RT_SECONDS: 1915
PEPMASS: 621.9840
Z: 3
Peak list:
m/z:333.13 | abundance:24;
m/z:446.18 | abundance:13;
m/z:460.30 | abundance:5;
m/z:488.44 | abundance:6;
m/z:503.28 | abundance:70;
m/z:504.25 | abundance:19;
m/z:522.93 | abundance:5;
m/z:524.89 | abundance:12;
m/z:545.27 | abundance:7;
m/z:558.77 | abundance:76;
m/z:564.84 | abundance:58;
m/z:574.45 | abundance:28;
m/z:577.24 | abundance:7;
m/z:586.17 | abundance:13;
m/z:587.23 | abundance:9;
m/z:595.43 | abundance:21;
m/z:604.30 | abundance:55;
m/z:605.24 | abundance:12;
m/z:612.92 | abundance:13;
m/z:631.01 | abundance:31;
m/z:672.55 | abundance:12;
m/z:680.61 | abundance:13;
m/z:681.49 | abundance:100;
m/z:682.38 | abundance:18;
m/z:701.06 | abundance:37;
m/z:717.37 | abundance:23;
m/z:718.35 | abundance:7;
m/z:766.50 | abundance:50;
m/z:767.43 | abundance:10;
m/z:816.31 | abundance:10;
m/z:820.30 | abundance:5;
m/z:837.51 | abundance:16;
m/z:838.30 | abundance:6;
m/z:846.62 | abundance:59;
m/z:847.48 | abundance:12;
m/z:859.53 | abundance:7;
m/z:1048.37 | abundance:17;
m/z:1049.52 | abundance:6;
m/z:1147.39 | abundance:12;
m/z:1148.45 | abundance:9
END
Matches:
1. TAPSGYGGEVEVLTGIDAK 99%
PTMs: none
Chemical formula: C81H130N20O30
Source protein: Ion-translocating oxidoreductase complex subunit G (rnfG, A0ABT5UPW6)
Species: Eubacterium limosum
Precursor neutral mass: 1862.930 Da
Peak identities: {"333.13": "y3", "446.18": "y4", "460.30": "b10^2", "503.28": "y5", "504.25": "y5 13C", "522.93": "y10^2", "524.89": "b11^2", "574.45": "b12^2", "577.24": "b6", "604.30": "y6", "605.24": "y6 13C", "631.01": "b13^2", "672.55": "b14-H2O^2", "681.49": "b14^2", "701.06": "b15-H2O^2", "717.37": "y7", "718.35": "y7 13C", "766.50": "b16^2", "816.31": "y8", "820.30": "b9", "837.51": "y17-H2O^2", "846.62": "y17^2", "859.53": "b18^2", "1048.37": "b11", "1049.52": "b11 13C", "1147.39": "b12", "1148.45": "b12 13C"}

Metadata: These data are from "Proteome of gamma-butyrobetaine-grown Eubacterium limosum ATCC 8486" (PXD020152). Sampled organism(s): Eubacterium limosum. Recorded for this sample: strain: ATCC 8486; genome: CP019962.1; material: cells; treatment: gamma-butyrobetaine as growth substrate; dose: 50 mM; medium: defined anaerobic low salt medium. Enzymatic digestion was performed using trypsin. The instrument was Orbitrap Fusion. Fragment tolerance: 0.5 m/z.